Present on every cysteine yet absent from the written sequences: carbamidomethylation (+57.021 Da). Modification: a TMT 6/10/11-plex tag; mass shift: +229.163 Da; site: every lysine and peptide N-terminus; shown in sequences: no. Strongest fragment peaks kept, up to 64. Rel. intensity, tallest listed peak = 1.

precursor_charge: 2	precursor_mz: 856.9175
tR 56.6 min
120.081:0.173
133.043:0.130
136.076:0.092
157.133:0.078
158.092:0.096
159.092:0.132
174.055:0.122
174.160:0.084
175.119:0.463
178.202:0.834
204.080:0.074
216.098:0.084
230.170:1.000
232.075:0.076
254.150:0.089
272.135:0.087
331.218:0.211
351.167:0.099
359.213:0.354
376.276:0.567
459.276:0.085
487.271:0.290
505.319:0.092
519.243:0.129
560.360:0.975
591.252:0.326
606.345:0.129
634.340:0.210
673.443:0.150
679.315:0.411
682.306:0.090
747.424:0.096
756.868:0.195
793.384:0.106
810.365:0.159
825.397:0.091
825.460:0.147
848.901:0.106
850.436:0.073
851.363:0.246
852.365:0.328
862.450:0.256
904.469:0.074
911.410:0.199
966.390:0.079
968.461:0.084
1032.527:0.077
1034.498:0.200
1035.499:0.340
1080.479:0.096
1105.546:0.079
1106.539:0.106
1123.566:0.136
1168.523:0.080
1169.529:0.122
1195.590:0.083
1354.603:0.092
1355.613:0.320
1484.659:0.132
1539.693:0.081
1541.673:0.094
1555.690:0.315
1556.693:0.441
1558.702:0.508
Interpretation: ECYQTWAQLER, 0.99
Modifications: only the fixed ones
Formula: C72[13C]4H114N19[15N]O23S
Theoretical neutral mass: 1711.8191 Da
Precursor error: +0.8 ppm
Source protein: Peroxisomal sarcosine oxidase (Pipox, Q9D826)
Order taken from the database: W6-A7, Q8-E10
Annotation: {"230.170": "tag ion", "175.119": "y1", "359.213": "b1", "331.218": "a1", "911.410": "b5", "810.365": "b4", "159.092": "immonium W", "133.043": "immonium C(cam)", "519.243": "b2", "158.092": "y1-NH3", "136.076": "immonium Y", "682.306": "b3", "1168.523": "b7"}

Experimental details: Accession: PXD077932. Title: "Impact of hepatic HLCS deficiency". Taxon: Mus musculus. Sample details: run type: fraction series; material: liver; genotype: Hlcs floxed; time: 24 h fasted; tmt mix: eGFP-injected control and iCre-injected Hlcs liver knockout; fraction: 16. Digestion enzyme: trypsin. Instrument: Orbitrap Fusion Lumos, HCD.